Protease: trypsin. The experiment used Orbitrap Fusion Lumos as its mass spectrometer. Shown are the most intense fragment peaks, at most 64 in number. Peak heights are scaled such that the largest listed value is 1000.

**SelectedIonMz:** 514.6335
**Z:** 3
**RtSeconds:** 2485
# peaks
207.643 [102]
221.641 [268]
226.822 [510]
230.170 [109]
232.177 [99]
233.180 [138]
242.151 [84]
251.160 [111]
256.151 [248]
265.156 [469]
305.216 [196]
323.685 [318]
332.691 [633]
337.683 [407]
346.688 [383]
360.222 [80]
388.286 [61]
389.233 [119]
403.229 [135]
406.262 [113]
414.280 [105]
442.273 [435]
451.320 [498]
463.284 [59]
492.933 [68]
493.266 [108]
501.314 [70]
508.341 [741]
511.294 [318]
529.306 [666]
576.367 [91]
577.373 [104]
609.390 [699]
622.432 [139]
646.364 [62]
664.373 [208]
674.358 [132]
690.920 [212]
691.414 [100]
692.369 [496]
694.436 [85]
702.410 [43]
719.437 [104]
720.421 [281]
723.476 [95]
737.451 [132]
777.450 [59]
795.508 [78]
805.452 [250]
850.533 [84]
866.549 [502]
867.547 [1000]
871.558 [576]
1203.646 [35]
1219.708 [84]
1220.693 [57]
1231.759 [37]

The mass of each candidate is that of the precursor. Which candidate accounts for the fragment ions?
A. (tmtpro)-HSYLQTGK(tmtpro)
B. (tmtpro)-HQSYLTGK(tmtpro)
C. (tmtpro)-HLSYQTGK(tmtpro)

The answer is A. Matched b and y ions: 13 for A, 5 for B and 8 for C.

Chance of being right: 0.99
Explained peaks: 508.341 is y2+; 609.390 is y3+; 529.306 is b2+; 451.320 is y1+; 692.369 is b3+; 265.156 is b2++; 442.273 is b1+; 337.683 is b3-H2O++; 346.688 is b3++; 511.294 is b2-H2O+; 720.421 is y4-NH3+; 221.641 is b1++; 805.452 is b4+; 256.151 is b2-H2O++; 664.373 is a3+; 305.216 is tag ion; 403.229 is b4++; 737.451 is y4+; 674.358 is b3-H2O+; 414.280 is a1+; 719.437 is y4-H2O+; 242.151 is internal LQ; 850.533 is y5+; 360.222 is y4-H2O++; 501.314 is a2+